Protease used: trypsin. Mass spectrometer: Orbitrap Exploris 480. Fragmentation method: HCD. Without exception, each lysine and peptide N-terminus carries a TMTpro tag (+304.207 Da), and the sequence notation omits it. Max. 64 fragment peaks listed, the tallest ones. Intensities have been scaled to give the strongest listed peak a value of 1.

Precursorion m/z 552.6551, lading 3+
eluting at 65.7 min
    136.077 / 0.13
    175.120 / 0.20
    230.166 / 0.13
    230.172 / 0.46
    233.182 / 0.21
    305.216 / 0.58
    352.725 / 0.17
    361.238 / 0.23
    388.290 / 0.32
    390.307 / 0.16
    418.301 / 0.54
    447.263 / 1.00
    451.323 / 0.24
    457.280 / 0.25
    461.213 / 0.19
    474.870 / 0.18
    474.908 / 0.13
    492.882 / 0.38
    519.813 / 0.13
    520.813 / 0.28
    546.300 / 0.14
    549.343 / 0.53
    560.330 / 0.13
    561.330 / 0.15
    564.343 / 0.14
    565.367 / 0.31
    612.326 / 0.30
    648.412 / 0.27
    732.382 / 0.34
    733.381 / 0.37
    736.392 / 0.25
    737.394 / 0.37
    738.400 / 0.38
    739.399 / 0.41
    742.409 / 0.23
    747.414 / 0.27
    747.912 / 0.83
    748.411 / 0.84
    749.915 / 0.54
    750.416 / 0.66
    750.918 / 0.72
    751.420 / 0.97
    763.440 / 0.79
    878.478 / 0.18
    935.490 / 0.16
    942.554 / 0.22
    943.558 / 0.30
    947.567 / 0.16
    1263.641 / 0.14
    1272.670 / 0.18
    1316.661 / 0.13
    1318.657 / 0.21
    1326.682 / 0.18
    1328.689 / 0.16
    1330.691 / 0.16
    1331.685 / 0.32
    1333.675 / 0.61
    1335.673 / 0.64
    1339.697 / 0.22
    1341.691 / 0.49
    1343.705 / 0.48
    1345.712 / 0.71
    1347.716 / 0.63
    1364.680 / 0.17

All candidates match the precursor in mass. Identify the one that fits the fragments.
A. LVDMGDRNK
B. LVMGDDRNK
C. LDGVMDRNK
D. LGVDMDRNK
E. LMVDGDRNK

Answer: E

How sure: 0.99
Annotation:
m/z 305.216: cleaved tag
m/z 352.725: y3-NH3++
m/z 361.238: y3++
m/z 390.307: a1
m/z 418.301: b1
m/z 447.263: y5++
m/z 451.323: y1
m/z 546.300: b7++
m/z 549.343: b2
m/z 565.367: y2
m/z 648.412: b3
m/z 763.440: b4
m/z 935.490: b6